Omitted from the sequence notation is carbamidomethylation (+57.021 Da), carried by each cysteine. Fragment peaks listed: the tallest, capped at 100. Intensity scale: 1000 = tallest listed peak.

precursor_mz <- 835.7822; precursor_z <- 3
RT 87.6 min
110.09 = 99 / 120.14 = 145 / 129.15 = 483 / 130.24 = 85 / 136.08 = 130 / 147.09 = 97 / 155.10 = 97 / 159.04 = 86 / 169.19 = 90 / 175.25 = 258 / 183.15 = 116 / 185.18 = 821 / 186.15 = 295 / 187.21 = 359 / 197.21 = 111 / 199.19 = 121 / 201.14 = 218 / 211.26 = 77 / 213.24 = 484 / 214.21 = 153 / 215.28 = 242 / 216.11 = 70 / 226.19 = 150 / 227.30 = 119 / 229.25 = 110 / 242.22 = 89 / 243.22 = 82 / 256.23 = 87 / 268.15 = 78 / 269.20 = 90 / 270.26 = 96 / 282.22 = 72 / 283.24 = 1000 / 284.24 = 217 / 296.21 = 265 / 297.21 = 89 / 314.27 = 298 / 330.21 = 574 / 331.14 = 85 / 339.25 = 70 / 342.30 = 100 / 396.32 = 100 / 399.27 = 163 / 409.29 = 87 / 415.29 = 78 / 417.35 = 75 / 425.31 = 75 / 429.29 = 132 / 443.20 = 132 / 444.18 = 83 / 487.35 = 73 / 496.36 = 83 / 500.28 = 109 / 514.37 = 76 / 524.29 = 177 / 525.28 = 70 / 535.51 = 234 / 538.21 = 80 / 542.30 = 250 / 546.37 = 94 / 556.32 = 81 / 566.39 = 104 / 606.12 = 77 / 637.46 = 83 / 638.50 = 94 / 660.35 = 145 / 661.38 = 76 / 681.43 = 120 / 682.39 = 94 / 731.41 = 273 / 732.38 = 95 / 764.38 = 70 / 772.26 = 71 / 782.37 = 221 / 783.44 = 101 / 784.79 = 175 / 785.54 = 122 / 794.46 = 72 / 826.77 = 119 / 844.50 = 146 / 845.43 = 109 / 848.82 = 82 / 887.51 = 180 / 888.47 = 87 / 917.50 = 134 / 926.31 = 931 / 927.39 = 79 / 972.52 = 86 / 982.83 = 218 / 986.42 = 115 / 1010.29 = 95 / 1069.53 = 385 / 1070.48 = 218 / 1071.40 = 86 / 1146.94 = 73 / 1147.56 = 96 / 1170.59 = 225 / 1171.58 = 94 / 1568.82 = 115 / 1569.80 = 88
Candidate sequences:
1) IVTLDIPGKPWDTPQLANELER [0.99]
Elemental formula: C113H181N29O35
Mass error: -1.1 ppm
Explained intensity: 42%
Backbone bonds with an ion: 14 of 21
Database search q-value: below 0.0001
Neutral mass: 2504.325 Da
Fragment assignments: 159.04 [W immonium]; 175.25 [y1]; 185.18 [a2]; 213.24 [b2]; 296.21 [b3-H2O]; 314.27 [b3]; 399.27 [y3-H2O or a4]; 409.29 [b4-H2O]; 417.35 [y3]; 514.37 [a5]; 524.29 [b5-H2O]; 525.28 [b5-H2O+i]; 535.51 [y9^2]; 542.30 [b5]; 546.37 [y4]; 637.46 [b6-H2O]; 660.35 [y5]; 661.38 [y5+i]; 731.41 [y6]; 732.38 [y6+i]; 784.79 [y13^2]; 844.50 [y7]; 926.31 [y16^2]; 972.52 [y8]; 982.83 [y17^2]; 1069.53 [y9]; 1070.48 [y9+i]; 1147.56 [y20^2]; 1170.59 [y10]; 1171.58 [y10+i]; 1568.82 [y13]; 1569.80 [y13+i]

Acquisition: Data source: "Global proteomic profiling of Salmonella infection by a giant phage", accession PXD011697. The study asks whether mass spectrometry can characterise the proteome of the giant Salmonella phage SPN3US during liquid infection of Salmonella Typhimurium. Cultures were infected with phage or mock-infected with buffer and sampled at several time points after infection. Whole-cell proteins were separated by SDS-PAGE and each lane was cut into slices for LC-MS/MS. The sample: organism: Salmonella enterica serovar Typhimurium; material: cells; medium: M9CA medium with glucose. Proteolysis: trypsin. Note that the instrument was Orbitrap Fusion Lumos. Fragment tolerance: 0.5 m/z.